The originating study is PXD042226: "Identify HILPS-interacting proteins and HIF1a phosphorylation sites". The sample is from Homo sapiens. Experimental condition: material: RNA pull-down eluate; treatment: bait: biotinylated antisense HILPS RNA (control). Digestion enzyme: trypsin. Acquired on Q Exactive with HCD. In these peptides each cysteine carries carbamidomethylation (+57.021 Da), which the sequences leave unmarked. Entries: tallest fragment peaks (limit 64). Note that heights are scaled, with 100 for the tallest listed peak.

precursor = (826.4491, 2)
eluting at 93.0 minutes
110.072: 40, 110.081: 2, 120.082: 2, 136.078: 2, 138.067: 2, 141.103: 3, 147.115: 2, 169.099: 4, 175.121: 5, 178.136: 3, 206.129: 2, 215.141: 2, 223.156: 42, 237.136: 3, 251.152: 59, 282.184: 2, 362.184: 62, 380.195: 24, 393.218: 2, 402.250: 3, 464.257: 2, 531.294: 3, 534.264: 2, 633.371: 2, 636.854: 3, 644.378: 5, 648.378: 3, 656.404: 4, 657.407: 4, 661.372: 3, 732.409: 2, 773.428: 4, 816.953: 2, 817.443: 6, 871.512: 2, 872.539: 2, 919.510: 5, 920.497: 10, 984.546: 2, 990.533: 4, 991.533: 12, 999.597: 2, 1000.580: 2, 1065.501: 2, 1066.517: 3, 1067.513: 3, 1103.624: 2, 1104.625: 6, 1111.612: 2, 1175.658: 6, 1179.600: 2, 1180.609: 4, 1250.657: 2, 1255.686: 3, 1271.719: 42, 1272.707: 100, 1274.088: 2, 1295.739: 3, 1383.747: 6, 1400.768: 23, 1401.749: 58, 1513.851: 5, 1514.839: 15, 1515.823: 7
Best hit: HLEPALAFQ[Deamidated]LELNR
Confidence in the match: 0.99
Competing matches: none close
Modifications: deamidation on Q9
Calculated mass: 1650.8730 Da
Error: +6.5 ppm
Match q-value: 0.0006
Order not fixed by the main ion series: L12-N13
Peak identities: {"imm H": 110.07, "imm F": 120.08, "int PA-CO": 141.10, "int PA": 169.10, "y1": 175.12, "a2": 223.16, "b2": 251.15, "int PAL": 282.18, "b3-H2O": 362.18, "b3": 380.20, "y3": 402.25, "y4": 531.29, "y11 2+": 636.85, "y5": 644.38, "b6": 661.37, "b7": 732.41, "y6": 773.43, "parent-H2O 2+": 817.44, "y7": 920.50, "y8": 991.53, "y9": 1104.63, "y10": 1175.66, "b11": 1250.66, "y11-NH3": 1255.69, "y11": 1272.71, "y12-H2O": 1383.75, "y12": 1401.75, "y13": 1514.84}